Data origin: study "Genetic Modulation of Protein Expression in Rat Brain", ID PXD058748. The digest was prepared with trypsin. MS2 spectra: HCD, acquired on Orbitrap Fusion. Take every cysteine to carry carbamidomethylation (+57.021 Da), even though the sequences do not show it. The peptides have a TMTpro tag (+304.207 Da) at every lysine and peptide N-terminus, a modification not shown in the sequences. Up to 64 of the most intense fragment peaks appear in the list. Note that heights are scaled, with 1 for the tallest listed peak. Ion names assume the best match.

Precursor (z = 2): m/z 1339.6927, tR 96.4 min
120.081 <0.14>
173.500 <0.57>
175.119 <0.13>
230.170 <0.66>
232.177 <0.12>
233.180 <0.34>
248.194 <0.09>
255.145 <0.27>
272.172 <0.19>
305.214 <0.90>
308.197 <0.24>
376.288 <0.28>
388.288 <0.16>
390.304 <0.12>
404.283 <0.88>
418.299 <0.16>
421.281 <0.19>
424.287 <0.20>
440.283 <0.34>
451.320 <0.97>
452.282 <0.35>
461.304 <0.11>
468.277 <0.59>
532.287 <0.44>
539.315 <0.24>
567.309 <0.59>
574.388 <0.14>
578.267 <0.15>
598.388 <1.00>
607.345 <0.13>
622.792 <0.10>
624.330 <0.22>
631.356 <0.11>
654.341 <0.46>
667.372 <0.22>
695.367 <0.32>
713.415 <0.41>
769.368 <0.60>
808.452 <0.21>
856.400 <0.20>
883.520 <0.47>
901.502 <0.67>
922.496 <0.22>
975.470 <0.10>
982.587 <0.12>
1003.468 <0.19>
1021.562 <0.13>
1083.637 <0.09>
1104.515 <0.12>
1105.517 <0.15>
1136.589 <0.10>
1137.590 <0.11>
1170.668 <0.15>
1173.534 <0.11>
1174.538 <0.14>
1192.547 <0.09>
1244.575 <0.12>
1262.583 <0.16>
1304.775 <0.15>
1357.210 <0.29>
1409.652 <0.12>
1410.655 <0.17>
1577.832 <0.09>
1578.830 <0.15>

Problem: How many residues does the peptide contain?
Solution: A total of 19 residues.

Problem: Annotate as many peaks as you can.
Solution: y1 at 451.320; y2 at 598.388; y3 at 713.415; y5 at 883.520; y6 at 982.587; y7 at 1083.637; y8 at 1170.668; b1 at 468.277; b2 at 539.315; b3 at 654.341; b4 at 769.368; b5 at 856.400; b6 at 1003.468; b7 at 1104.515; b9 at 1262.583; b10 at 1409.652; b8-H2O at 1173.534; b9-H2O at 1244.575; a1 at 440.283; a6 at 975.470; Imm-F at 120.081; cleaved tag at 305.214; b7 M+1 at 1105.517; b8-H2O M+1 at 1174.538; b10 M+1 at 1410.655

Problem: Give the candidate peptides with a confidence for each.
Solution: YADDSFTSAFVSTVGIDFK 0.99

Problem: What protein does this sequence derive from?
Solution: Ras-related protein Rab-3C (Rab3c, P62824), residues 50 to 68.

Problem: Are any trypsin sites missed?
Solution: Count: 0.

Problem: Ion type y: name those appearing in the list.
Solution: y1, y2, y3, y5, y6, y7 and y8.

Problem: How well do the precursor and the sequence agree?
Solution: The m/z should be 1339.6959 in theory, so the error is -2.4 ppm.